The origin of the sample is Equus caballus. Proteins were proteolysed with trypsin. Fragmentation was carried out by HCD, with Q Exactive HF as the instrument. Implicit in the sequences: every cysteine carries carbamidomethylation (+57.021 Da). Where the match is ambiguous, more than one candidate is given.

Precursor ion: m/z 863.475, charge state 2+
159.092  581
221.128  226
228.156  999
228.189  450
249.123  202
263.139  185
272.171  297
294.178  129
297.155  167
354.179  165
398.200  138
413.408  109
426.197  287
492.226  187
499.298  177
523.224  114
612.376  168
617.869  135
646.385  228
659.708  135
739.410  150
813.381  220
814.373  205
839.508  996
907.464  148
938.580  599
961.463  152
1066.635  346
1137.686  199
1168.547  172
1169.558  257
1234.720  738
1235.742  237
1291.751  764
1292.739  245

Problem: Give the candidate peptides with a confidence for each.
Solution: TFWGPAQVGAVLGAVPR
How sure: near certain, 99%
Other possibilities: none in contention

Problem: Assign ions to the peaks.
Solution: y2 272.171 | y5 499.298 | y6 612.376 | y9 839.508 | y10 938.580 | y11 1066.635 | y12 1137.686 | y13 1234.720 | y13++ 617.869 | y14 1291.751 | y14++ 646.385 | y15++ 739.410 | b2 249.123 | b4 492.226 | a2 221.128 | internal-PAQ 297.155 | internal-GPAQ 354.179 | imm W 159.092